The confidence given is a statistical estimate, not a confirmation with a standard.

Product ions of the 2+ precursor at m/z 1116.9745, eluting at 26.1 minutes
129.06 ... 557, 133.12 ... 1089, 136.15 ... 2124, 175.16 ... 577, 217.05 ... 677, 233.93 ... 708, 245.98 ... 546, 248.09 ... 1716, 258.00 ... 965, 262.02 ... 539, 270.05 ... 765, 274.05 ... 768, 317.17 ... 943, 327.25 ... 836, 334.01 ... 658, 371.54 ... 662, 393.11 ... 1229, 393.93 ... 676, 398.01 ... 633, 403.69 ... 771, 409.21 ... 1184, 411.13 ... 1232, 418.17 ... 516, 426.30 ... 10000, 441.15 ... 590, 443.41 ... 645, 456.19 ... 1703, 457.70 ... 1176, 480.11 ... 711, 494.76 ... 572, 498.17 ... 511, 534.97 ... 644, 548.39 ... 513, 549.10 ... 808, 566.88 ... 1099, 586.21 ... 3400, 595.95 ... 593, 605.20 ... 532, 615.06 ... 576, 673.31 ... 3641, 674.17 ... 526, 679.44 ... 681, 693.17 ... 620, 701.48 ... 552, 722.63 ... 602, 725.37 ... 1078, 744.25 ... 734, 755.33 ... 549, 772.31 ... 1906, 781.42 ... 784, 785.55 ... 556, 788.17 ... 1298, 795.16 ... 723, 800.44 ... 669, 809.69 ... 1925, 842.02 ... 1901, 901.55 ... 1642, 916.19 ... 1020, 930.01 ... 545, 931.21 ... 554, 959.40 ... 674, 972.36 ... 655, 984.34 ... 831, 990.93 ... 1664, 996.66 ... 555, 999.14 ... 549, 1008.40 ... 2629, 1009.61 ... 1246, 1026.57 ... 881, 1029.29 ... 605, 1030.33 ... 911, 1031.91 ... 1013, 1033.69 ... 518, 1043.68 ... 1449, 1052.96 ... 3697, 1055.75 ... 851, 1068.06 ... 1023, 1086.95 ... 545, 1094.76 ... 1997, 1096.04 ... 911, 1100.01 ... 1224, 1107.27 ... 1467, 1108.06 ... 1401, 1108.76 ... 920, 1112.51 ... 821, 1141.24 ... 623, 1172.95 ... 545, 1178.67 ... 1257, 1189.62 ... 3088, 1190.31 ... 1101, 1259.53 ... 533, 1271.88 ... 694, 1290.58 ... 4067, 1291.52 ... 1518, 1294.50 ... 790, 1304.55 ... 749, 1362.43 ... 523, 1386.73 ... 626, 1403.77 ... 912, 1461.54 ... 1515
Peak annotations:
y1: 175.16
b3-H2O: 393.11
y4-NH3: 409.21
b3: 411.13
y4: 426.30
b4-H2O: 480.11
b4: 498.17
y5: 586.21
y6: 673.31
y6 13C: 674.17
y7: 772.31
y14++: 781.42
y8: 901.55
b10-H2O or y19-H2O++: 1026.57
y9: 1029.29
y10: 1189.62
y11: 1290.58
y11 13C: 1291.52
a12: 1304.55
y12-NH3: 1386.73
y12: 1403.77
b13: 1461.54
Best hit: YSC[+57.0215]SSSTGLTC[+57.0215]QEVSC[+57.0215]PPGR, secure
Modified residues: carbamidomethylation on C3, carbamidomethylation on C11 and carbamidomethylation on C16
Calculated mass: 2231.9246 Da
Intensity explained: 36%
Bonds covered: 13 of 19

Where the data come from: Sample source (organism): Sus scrofa domesticus. Recorded for this sample: strain: Duroc; material: seminal plasma extracellular vesicles; method: nano-LC C18, Orbitrap Fusion Lumos, positive mode, data-dependent acquisition. Protease for the digest: trypsin. Note that fragmentation was by HCD. Expect fragment mass errors of up to 0.5 m/z.